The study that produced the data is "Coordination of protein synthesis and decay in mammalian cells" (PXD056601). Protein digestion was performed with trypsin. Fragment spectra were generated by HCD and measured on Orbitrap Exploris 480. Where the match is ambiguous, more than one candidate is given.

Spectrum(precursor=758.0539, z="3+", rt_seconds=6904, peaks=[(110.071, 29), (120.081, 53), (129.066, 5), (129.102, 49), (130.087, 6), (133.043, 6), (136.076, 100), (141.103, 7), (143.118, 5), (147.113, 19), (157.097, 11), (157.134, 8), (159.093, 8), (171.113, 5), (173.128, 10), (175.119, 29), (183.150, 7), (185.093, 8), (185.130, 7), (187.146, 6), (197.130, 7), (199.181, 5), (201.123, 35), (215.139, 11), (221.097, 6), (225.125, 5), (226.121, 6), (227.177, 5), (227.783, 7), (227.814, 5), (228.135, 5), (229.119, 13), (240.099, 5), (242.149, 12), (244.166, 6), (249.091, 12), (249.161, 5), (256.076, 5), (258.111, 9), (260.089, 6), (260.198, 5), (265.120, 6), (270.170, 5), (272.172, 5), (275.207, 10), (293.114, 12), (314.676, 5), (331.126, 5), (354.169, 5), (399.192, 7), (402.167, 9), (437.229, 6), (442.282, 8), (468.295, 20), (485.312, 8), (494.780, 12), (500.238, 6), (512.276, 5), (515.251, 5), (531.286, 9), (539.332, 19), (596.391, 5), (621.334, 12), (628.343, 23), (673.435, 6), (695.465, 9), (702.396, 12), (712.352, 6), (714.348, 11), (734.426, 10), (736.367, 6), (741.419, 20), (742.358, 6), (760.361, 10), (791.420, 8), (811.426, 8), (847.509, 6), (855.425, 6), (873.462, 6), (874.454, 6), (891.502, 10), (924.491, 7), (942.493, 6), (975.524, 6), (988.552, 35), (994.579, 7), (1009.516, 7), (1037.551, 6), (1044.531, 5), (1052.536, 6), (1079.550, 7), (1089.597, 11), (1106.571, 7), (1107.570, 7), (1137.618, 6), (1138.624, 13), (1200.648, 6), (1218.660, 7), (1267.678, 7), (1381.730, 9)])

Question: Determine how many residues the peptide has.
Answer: A total of 20 residues.

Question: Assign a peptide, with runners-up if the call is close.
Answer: M[Oxidation]TLDTLSIYETPSMGLLDKK
Conf.: very strong, 99%

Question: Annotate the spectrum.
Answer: [(129.10, "y1-H2O"), (130.09, "y1-NH3"), (136.08, "imm. Y"), (147.11, "y1"), (185.09, "b2-CH4SO"), (221.10, "a2"), (249.09, "b2"), (275.21, "y2"), (485.31, "y4-H2O"), (494.78, "y9++"), (673.44, "y6"), (760.36, "b7-H2O"), (791.42, "y14++"), (874.45, "y8-NH3"), (891.50, "y8"), (988.55, "y9"), (1089.60, "y10"), (1200.65, "y11-H2O"), (1218.66, "y11"), (1381.73, "y12")]